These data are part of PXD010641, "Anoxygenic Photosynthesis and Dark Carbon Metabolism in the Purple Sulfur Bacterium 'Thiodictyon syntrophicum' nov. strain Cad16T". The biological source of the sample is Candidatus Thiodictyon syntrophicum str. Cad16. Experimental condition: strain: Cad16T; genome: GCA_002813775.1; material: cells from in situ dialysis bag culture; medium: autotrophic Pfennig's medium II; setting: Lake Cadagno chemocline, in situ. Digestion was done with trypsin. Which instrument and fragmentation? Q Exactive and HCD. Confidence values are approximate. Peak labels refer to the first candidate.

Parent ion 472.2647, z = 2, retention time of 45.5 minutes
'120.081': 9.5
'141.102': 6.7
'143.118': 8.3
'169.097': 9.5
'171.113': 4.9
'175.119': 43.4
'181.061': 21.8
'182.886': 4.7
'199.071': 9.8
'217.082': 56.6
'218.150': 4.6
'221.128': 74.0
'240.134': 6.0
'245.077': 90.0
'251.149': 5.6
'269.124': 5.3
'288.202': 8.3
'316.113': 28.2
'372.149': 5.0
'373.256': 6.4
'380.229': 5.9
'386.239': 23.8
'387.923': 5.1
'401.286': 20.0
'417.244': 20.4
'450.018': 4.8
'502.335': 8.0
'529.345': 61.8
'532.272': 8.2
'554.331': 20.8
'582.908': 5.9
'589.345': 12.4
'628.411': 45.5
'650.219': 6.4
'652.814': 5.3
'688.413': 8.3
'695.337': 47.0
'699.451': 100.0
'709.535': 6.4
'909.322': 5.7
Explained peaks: y1 +R = 175.119 | y2 +L = 288.202 | y3 +I = 401.286 | y4 +Q = 529.345 | y5 +V = 628.411 | y6 +A = 699.451 | b2 +DE = 245.077 | b3 +A = 316.113 | a2 = 217.082 | AV-CO internal = 143.118 | AV internal = 171.113
Interpretation: DEAVQILR 99%
Mods: none | Elemental formula: C40H70N12O14 | Theoretical neutral mass: 942.5134 Da | Matched intensity: 56% | Backbone bonds with an ion: 6 of 7 | From protein: Ancillary SecYEG translocon subunit/Cell division coordinator CpoB TPR domain-containing protein (THSYN_01920, A0A2K8U2M4) | Organism: Candidatus Thiodictyon | Neutral mass: 942.515 Da | Order not fixed by the main ion series: D1-E2
Further peaks fit a co-eluting peptide: LHAPVAVVAPAPAAK, 3+, precursor 471.29. Ions: y2 = 218.150 | b2 = 251.149 | y4 = 386.239 | y6 = 554.331 | b6 = 589.345 | b7 = 688.413